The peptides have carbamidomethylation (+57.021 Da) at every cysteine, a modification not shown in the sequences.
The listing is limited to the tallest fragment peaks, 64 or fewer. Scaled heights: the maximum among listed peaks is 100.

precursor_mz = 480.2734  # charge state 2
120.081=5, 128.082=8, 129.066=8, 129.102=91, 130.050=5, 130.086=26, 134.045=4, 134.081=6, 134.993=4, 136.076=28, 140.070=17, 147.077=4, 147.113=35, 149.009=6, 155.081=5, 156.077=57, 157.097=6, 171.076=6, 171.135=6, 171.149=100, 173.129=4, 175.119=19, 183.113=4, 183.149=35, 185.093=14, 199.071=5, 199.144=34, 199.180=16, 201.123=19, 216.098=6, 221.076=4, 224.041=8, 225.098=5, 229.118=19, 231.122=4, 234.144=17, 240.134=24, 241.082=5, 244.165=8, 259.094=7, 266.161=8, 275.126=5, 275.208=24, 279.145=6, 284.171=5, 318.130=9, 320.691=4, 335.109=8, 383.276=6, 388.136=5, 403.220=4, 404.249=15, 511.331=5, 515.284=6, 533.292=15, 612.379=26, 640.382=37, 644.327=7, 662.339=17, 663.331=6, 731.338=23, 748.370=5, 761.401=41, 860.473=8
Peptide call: VVVEEEKK
Est. probability: 0.99
Runners-up: none in contention
Mods: none
Calculated monoisotopic mass: 958.5335 Da
Intensity explained: 43%
Bonds covered: 7 of 7
Assignments:
  171.149 a2
  129.102 y1-18
  761.401 y6
  147.113 y1
  199.144 b2
  130.086 y1-17
  275.208 y2
  662.339 y5
  533.292 y4
  404.249 y3
  860.473 y7
  644.327 y5-18
  515.284 y4-18
  388.136 internal EEE

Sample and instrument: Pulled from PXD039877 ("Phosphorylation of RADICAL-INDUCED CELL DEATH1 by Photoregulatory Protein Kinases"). Material from Arabidopsis thaliana was analysed. Sample conditions: material: recombinant GST-RCD1 protein; treatment: in vitro kinase assay with GST-PPK1; extract: TiO2 phosphopeptide enrichment. Digestion of the proteins employed trypsin. Spectra were recorded on Q Exactive HF using HCD fragmentation.